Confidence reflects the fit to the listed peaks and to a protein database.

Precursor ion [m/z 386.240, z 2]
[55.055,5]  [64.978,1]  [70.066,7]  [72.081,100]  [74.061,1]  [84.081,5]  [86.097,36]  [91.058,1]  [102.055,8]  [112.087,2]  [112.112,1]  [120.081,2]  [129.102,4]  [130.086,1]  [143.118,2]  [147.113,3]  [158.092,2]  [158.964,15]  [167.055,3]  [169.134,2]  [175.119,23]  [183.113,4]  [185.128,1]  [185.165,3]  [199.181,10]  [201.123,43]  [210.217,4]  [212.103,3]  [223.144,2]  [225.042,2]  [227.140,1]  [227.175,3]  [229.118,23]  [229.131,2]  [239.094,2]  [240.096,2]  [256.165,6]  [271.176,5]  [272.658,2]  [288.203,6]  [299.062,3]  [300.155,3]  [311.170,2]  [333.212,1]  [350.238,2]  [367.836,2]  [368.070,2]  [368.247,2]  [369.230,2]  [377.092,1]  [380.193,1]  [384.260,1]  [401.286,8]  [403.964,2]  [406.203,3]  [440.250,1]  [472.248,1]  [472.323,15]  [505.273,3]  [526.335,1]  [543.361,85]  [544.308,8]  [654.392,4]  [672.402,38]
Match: VEAALLR
Posterior probability: 99%
Chemical formula: C34H62N10O10 | Matched intensity: 79% | Backbone bonds with an ion: 6 of 6 | From protein: Radical SAM domain protein (NVIE_028400, A0A060HKS1) | Residues: 82-88 | Organism: Nitrososphaera viennensis
Fragment assignments: Imm-V 72.081, Imm-L/I 86.097, Imm-E 102.055, Imm-R-NH3 112.087, y1-NH3 158.092, y1 175.119, AL internal 185.128, LL-CO internal 199.181, a2 201.123, LL internal 227.175, b2 229.118, AAL internal 256.165, y2-NH3 271.176, y2 288.203, b3 300.155, y3-NH3 384.260, y3 401.286, y4 472.323, y5-NH3 526.335, y5 543.361, y6-H2O 654.392, y6 672.402

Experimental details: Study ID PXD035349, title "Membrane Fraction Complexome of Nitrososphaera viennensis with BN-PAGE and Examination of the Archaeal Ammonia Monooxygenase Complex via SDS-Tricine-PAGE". Source species: Nitrososphaera viennensis EN76. Experimental condition: strain: EN76; material: membrane fraction; medium: freshwater medium with ammonium chloride and pyruvate; setting: continuous bioreactor culture; extract: n-dodecyl-beta-D-maltoside solubilised membrane proteins, gel bands. The proteins underwent trypsin digestion. Spectra were acquired on Q Exactive HF. Peaks come from MaxQuant's processed lists, in which most multiply charged fragments are given as 1+.